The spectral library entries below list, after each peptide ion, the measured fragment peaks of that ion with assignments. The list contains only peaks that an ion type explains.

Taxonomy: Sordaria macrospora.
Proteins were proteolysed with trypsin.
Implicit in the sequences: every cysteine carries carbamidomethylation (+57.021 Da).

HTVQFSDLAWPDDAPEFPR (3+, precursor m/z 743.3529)
[185.092,29] internal-PD-CO
[213.087,46] internal-PD
[227.101,12] internal-PE
[239.114,36] b2
[258.125,12] internal-AW
[272.172,45] y2
[328.114,111] internal-PDD
[399.152,69] internal-PDDA
[419.239,79] y3
[466.239,74] b4
[522.244,50] y9^2
[613.309,47] b5
[645.335,412] y5
[700.339,14] b6
[716.374,359] y6
[797.351,40] b7-H2O
[815.368,293] b7
[831.398,232] y7
[910.439,29] b8-H2O
[911.430,24] b8-NH3
[928.452,147] b8
[946.423,179] y8
[981.479,130] b9-H2O
[999.489,513] b9
[1025.468,16] y9-H2O
[1043.479,1000] y9
[1157.580,15] a10
[1185.567,92] b10
[1229.553,65] y10
Estimated confidence: near certain

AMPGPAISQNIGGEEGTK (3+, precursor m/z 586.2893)
[127.087,244] internal-PG-CO
[129.102,44] y1-H2O
[147.113,43] y1
[155.081,46] internal-PG
[169.097,43] internal-PA
[175.090,195] a2
[198.088,26] internal-SQ-H2O
[203.085,69] b2
[216.097,86] internal-SQ
[226.119,28] internal-GPA
[248.159,30] y2
[252.134,26] internal-PGP
[305.182,108] y3
[323.172,209] internal-PGPA
[330.140,68] internal-SQN
[434.223,81] y4
[436.256,312] internal-PGPAI
[523.285,37] internal-PGPAIS
[563.268,27] y5
[620.290,147] y6
[638.331,42] b7
[659.297,34] y7-H2O
[677.310,1000] y7
[777.889,39] y16^2
[790.397,135] y8
[887.405,40] y9-NH3
[904.434,157] y9
[967.459,46] b10
[1119.530,148] y11
Estimated confidence: near certain

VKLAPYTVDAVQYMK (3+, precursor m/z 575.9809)
[129.102,357] y1-H2O
[130.086,52] y1-NH3
[136.076,172] imm. Y
[147.113,122] y1
[173.128,188] internal-TV-CO
[187.071,65] internal-DA
[201.124,69] internal-TV
[228.134,97] internal-VQ
[228.171,62] b2
[261.124,86] y2-NH3
[278.153,97] y2
[286.138,99] internal-VDA
[292.130,54] internal-QY
[344.160,93] internal-PYT-H2O
[362.170,96] internal-PYT
[391.198,48] internal-VQY
[412.291,101] b4
[414.199,68] internal-DAVQ
[441.216,224] y3
[551.261,80] y4-H2O
[552.250,156] y4-NH3
[569.274,191] y4
[668.343,280] y5
[672.412,124] b6
[739.380,300] y6
[755.442,220] b7-H2O
[773.459,212] b7
[854.407,1000] y7
[953.476,229] y8
[1054.520,82] y9
Estimated confidence: near certain

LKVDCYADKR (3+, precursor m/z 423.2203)
[133.043,112] imm. C(cam)
[136.076,288] imm. Y
[175.119,229] y1
[187.108,70] internal-VD-CO
[215.102,107] internal-VD
[225.160,26] b2-NH3
[242.186,90] b2
[276.065,99] internal-DC
[286.187,25] y2-NH3
[303.214,1000] y2
[326.675,37] y5^2
[341.257,24] b3
[343.197,55] internal-KVD
[375.134,118] internal-VDC
[385.524,58] y9^3
[406.689,312] y6^2
[418.241,162] y3
[464.204,278] y7^2
[489.278,295] y4
[513.736,490] y8^2
[577.785,247] y9^2
[616.314,49] b5
[652.340,282] y5
[812.372,277] y6
[927.397,382] y7
Estimated confidence: near certain